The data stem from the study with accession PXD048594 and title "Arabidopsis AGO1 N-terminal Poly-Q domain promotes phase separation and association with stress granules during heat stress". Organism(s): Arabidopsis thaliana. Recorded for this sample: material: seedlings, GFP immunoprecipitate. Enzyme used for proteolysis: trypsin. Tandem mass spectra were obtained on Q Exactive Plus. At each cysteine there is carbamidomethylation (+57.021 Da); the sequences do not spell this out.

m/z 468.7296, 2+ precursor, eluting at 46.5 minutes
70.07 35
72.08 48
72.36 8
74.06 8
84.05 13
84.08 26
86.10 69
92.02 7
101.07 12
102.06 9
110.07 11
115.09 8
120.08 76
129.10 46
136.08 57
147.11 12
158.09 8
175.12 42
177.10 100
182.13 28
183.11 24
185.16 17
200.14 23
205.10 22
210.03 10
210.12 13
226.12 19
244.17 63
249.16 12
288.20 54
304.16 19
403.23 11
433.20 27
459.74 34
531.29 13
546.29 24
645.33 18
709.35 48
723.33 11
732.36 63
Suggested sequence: GFSNQDIR (confidence 99%)
Mods: none
Molecular formula: C39H61N13O14
Precursor error: -1.5 ppm
Bonds covered: 6 of 7
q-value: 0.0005
Residues whose order the peaks leave open: G1-F2
What each peak is: 177.10 a2 | 120.08 imm F | 86.10 imm L/I | 732.36 y6 | 288.20 y2 | 175.12 y1 | 205.10 b2 | 645.33 y5 | 84.05 imm Q-NH3 | 531.29 y4 | 101.07 imm Q | 403.23 y3 | 158.09 y1-NH3